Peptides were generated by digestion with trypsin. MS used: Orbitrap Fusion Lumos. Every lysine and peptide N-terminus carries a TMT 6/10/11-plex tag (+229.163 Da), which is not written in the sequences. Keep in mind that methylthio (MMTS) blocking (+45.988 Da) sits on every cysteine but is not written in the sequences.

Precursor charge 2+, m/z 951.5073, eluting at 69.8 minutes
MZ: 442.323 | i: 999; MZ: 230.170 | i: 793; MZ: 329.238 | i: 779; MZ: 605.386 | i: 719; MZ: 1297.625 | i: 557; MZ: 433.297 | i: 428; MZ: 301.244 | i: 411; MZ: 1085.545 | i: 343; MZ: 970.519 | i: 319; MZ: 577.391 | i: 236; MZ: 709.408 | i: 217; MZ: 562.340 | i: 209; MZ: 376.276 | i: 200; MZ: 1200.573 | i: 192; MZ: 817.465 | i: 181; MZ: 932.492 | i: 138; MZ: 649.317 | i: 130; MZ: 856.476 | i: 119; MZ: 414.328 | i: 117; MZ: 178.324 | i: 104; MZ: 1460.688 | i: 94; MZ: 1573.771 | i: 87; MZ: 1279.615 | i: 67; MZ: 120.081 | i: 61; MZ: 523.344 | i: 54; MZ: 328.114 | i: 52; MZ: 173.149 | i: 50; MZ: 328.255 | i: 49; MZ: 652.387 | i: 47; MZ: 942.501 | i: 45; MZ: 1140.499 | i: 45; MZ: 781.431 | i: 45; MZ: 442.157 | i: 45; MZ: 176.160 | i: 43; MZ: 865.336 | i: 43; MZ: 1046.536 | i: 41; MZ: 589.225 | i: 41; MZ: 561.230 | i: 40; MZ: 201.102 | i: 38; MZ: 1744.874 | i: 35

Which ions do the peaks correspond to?
ion	m/z
y1 +K	376.276
y2 +G	433.297
y3 +E	562.340
y4 +F	709.408
y5 +F	856.476
y6 +N	970.519
y7 +D	1085.545
y8 +N[Deamidated]	1200.573
y9 +P	1297.625
y9++	649.317
y10 +Y	1460.688
y11 +L	1573.771
b1 +V	329.238
b2 +L	442.323
b3 +Y	605.386
b5 +PN[Deamidated]	817.465
b6 +D	932.492
b7 +N	1046.536
y9-H2O	1279.615
a1	301.244
a2	414.328
a3	577.391
parent-H2O++	942.501
internal PN[Deamidated]D	328.114
internal PN[Deamidated]DN	442.157
internal PN[Deamidated]DNF	589.225
immonium F	120.081
cleaved tag	230.170

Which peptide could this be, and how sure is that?
VLYPN[Deamidated]DNFFEGK [0.99]